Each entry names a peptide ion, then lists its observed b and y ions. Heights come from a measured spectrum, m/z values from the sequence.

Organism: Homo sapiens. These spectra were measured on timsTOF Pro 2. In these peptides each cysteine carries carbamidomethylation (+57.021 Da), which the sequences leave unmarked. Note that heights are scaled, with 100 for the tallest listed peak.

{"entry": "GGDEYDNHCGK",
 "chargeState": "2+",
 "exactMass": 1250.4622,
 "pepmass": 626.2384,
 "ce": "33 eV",
 "mz_values": [230.077, 359.120, 364.165, 501.224, 522.183, 615.267, 637.210, 730.294, 751.253, 888.312, 893.357, 1022.400, 1048.343, 1105.364, 1137.427],
 "intensity_values": [96, 62, 80, 91, 56, 9, 56, 100, 69, 47, 52, 67, 71, 54, 23],
 "annotation": ["b3", "b4", "y3", "y4", "b5", "y5", "b6", "y6", "b7", "b8", "y7", "y8", "b9", "b10", "y9"]}

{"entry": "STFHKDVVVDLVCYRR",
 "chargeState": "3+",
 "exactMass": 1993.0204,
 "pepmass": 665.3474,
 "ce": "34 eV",
 "mz_values": [336.155, 377.195, 433.737, 473.214, 491.250, 494.283, 507.274, 540.785, 564.788, 590.319, 601.309, 639.853, 654.314, 697.366, 716.336, 761.414, 815.405, 829.943, 866.466, 903.478, 910.462, 981.493, 1013.541, 1080.562, 1128.568, 1241.652],
 "intensity_values": [66, 100, 58, 66, 28, 43, 74, 72, 76, 70, 39, 57, 61, 75, 41, 66, 41, 69, 29, 49, 49, 25, 16, 93, 15, 30],
 "annotation": ["b3", "y5++", "y6++", "b4", "y7++", "y3", "b9++", "y8++", "b10++", "y9++", "b5", "y10++", "y4", "y11++", "b6", "y12++", "b7", "y13++", "y6", "y14++", "b15++", "y7", "b9", "y8", "b10", "b11"]}

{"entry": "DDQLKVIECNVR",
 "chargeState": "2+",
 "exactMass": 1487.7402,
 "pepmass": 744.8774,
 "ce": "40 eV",
 "mz_values": [359.120, 677.304, 699.367, 790.388, 812.451, 889.456],
 "intensity_values": [83, 76, 76, 100, 62, 65],
 "annotation": ["b3", "y5", "b6", "y6", "b7", "y7"]}

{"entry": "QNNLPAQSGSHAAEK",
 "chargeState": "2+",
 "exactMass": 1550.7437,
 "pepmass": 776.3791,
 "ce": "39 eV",
 "mz_values": [357.152, 470.236, 699.342, 766.384, 786.374, 853.416, 914.433, 985.470, 1082.522, 1134.529, 1195.607, 1276.603, 1309.650],
 "intensity_values": [80, 71, 97, 65, 51, 32, 63, 57, 100, 40, 56, 83, 44],
 "annotation": ["b3", "b4", "y7", "b7", "y8", "b8", "y9", "y10", "y11", "b11", "y12", "b13", "y13"]}

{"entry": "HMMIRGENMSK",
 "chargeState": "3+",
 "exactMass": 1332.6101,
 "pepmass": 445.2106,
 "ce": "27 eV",
 "mz_values": [363.681, 428.202, 479.228, 485.223, 513.231, 533.263, 550.744, 594.260, 598.783, 665.292, 669.332, 855.396, 969.439, 1065.518],
 "intensity_values": [78, 75, 24, 74, 85, 47, 65, 46, 100, 40, 63, 35, 70, 44],
 "annotation": ["b6++", "b7++", "y4", "b8++", "b4", "y9++", "b9++", "b10++", "y10++", "y6", "b5", "b7", "b8", "y9"]}

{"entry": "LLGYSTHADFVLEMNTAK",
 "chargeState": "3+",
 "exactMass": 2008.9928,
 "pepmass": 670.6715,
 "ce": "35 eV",
 "mz_values": [319.198, 479.735, 553.269, 564.281, 659.346, 688.337, 693.324, 738.861, 806.408, 892.420, 905.476, 948.962, 958.463, 1052.544, 1105.531, 1167.571, 1204.600, 1238.609, 1375.667],
 "intensity_values": [58, 68, 34, 50, 35, 100, 49, 74, 43, 95, 39, 87, 46, 16, 33, 33, 44, 31, 7],
 "annotation": ["y3", "b9++", "b10++", "y5", "b12++", "y12++", "y6", "y13++", "y7", "y16++", "y8", "y17++", "b9", "y9", "b10", "y10", "b11", "y11", "y12"]}

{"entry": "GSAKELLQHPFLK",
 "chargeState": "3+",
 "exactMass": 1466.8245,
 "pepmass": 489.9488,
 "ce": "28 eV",
 "mz_values": [260.197, 321.192, 407.265, 414.235, 441.763, 473.235, 482.764, 498.305, 504.318, 562.827, 586.320, 604.825, 626.874, 641.377, 661.367, 662.393, 699.404, 705.909, 769.436, 827.462, 882.520, 964.521, 995.604, 1124.646],
 "intensity_values": [30, 75, 42, 6, 54, 45, 62, 48, 100, 77, 72, 57, 50, 80, 69, 5, 30, 57, 35, 39, 48, 57, 11, 36],
 "annotation": ["y2", "y5++", "y3", "b8++", "y7++", "b5", "b9++", "y8++", "y4", "y9++", "b6", "b11++", "y10++", "y5", "b12++", "y11++", "b7", "y12++", "y6", "b8", "y7", "b9", "y8", "y9"]}

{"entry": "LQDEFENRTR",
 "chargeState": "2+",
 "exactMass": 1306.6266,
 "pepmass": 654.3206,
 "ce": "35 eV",
 "mz_values": [242.150, 276.167, 357.177, 432.268, 486.219, 546.311, 675.353, 951.464, 1032.474, 1066.491],
 "intensity_values": [68, 81, 62, 100, 35, 56, 40, 32, 70, 34],
 "annotation": ["b2", "y2", "b3", "y3", "b4", "y4", "y5", "y7", "b8", "y8"]}

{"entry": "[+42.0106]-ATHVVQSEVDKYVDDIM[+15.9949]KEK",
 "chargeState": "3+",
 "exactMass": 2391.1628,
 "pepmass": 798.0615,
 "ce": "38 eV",
 "mz_values": [550.298, 700.342, 700.346, 749.880, 894.424, 894.432, 993.492, 1089.541, 1399.677, 1399.685],
 "intensity_values": [57, 78, 96, 100, 91, 11, 30, 24, 39, 58],
 "annotation": ["b5", "y11++", "b12++", "b13++", "y7", "b8", "y8", "y18++", "y11", "b12"]}

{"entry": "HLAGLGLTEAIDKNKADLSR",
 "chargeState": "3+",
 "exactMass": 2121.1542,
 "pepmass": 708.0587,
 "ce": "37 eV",
 "mz_values": [251.150, 322.187, 375.235, 379.209, 446.748, 466.270, 482.267, 490.262, 492.293, 561.299, 580.325, 615.844, 662.398, 680.365, 689.394, 717.391, 730.889, 763.446, 781.438, 787.431, 803.437, 815.942, 872.484, 874.471, 892.489, 900.994, 931.013, 931.532, 936.513, 963.526, 974.529, 993.055, 1046.559, 1076.610, 1159.643, 1191.637, 1230.680, 1319.732, 1359.723, 1460.770],
 "intensity_values": [100, 23, 24, 35, 30, 33, 30, 29, 34, 34, 72, 32, 25, 26, 18, 26, 39, 26, 39, 41, 27, 32, 43, 39, 19, 73, 40, 29, 48, 14, 27, 38, 23, 13, 38, 4, 21, 10, 11, 11],
 "annotation": ["b2", "b3", "y3", "b4", "b9++", "y8++", "b10++", "y4", "b5", "y5", "y10++", "y11++", "b7", "y12++", "y6", "b14++", "y13++", "b8", "b15++", "y14++", "y7", "y15++", "y16++", "b17++", "b9", "y17++", "b18++", "y8", "y18++", "b10", "b19++", "y19++", "y9", "b11", "y10", "b12", "y11", "b13", "y12", "y13"]}